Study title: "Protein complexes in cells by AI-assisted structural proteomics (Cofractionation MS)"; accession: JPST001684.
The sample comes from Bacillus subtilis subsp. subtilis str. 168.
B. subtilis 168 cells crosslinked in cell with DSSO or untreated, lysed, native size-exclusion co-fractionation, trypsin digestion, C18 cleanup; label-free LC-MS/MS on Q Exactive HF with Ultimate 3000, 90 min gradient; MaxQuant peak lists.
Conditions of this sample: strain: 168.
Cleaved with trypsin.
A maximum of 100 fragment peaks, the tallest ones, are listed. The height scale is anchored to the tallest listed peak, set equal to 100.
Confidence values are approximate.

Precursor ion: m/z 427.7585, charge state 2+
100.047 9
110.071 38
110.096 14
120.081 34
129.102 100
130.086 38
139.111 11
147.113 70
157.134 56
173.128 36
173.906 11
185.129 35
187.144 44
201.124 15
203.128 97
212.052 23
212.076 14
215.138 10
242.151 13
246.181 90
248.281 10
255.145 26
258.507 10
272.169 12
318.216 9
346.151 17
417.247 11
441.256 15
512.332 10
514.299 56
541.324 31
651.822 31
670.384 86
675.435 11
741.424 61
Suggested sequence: not identified
Neutral mass: 853.502 Da